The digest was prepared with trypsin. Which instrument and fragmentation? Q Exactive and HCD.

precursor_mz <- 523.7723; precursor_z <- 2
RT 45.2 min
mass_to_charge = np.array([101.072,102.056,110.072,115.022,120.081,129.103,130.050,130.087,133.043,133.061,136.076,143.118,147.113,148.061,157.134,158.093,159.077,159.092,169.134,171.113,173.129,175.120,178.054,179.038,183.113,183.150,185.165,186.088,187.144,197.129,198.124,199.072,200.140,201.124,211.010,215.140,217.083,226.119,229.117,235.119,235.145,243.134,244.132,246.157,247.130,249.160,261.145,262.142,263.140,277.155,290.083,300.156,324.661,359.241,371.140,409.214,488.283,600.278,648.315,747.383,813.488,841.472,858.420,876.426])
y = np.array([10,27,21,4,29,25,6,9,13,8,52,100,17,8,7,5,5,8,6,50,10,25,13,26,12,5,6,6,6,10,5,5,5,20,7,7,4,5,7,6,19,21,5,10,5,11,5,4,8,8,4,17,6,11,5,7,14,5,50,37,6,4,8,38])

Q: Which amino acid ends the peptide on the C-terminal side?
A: Residue: arginine (R).

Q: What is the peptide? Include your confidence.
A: GIEVC[Carbamidomethyl]ELAR
Conf.: 99%

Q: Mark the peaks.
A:
* 102.056 = immonium E
* 133.043 = immonium C(cam)
* 143.118 = a2
* 158.093 = y1-NH3
* 171.113 = b2
* 175.120 = y1
* 201.124 = internal EV-CO
* 215.140 = internal IE-CO
* 229.117 = internal EV
* 243.134 = internal IE
* 246.157 = y2
* 290.083 = internal C[Carbamidomethyl]E
* 300.156 = b3
* 324.661 = y5^2+
* 359.241 = y3
* 488.283 = y4
* 648.315 = y5
* 747.383 = y6
* 858.420 = y7-H2O
* 876.426 = y7

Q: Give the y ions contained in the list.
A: y1, y2, y3, y4, y5, y6 and y7.

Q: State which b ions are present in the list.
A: b2 and b3.